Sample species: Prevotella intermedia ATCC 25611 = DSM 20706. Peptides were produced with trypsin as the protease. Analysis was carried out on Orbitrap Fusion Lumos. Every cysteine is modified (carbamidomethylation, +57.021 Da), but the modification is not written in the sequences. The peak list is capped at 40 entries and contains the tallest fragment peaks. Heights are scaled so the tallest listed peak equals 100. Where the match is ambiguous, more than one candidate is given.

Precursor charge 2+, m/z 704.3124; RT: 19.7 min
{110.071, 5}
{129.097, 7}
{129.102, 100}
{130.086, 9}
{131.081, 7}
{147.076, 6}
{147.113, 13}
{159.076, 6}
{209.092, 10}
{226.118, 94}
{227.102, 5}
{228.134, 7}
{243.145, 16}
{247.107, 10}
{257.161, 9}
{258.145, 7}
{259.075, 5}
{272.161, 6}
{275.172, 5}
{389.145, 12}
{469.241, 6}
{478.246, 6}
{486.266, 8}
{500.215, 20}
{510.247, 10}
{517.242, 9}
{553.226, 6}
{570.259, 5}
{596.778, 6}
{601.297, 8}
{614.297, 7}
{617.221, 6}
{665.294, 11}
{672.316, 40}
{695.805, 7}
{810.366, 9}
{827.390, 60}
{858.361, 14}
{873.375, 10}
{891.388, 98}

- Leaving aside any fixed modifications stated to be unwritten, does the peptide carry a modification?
  Yes; cyclisation to pyroglutamate on the N-terminus and oxidation on M9.

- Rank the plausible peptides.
  [Gln->pyro-Glu]-QYNKPEDQM[Oxidation]QK - confident, 99%

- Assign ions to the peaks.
  129.102	y1-H2O
130.086	y1-NH3
147.113	y1
247.107	a2
257.161	y2-H2O
258.145	y2-NH3
275.172	y2
389.145	b3
469.241	int(NKPE)
478.246	y8-CH4SO^2+
486.266	y4-CH4SO
500.215	b4-NH3
510.247	y8^2+
517.242	b4
601.297	y5-CH4SO
614.297	b5
617.221	int(PEDQM[Oxidation])
665.294	y5
672.316	precursor-CH4SO^2+
695.805	precursor-NH3^2+
827.390	y7-CH4SO
858.361	b7
873.375	y7-H2O
891.388	y7

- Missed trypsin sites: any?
  No missed sites.

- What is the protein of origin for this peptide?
  Membrane protein insertase YidC (yidC, A0A2D3L8E2), residues 419 to 429.

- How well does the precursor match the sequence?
  The error is -2.4 ppm, given a calculated m/z of 704.3141.

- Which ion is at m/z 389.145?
  m/z: 389.145 | Ion: b3 | Description: the first 3 residues (QYN), charge 1+